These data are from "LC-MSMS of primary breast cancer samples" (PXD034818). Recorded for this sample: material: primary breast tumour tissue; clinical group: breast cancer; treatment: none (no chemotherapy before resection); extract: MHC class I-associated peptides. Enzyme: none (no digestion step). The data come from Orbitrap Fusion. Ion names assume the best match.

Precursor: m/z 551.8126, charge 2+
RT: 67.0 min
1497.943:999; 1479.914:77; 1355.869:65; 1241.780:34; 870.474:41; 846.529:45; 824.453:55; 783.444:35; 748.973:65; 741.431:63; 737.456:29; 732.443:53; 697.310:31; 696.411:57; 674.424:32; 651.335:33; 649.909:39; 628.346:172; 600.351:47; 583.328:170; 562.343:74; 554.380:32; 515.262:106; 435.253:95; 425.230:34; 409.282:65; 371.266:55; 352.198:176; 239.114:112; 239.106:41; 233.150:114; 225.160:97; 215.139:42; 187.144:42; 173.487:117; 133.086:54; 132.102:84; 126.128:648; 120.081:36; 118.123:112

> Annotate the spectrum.
b3 352.198; b5 628.346; y2 233.150; b2 239.114; b4 515.262; y1 132.102; b6 741.431; a5 600.351; y2-18 215.139; b7 870.474

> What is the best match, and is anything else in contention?
THIYLLETI
Chance of being right: 99%
Runners-up: nothing close

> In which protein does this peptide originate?
2'-5'-oligoadenylate synthase-like protein (OASL, Q15646), residues 422 to 430.

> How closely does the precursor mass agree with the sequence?
The expected m/z is 551.8108, making the error +3.3 ppm.

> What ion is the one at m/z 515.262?
The peak at m/z 515.262 is assigned to b4, which represents the first 4 residues (THIY), charge 1+.

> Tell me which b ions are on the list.
b2, b3, b4, b5, b6 and b7.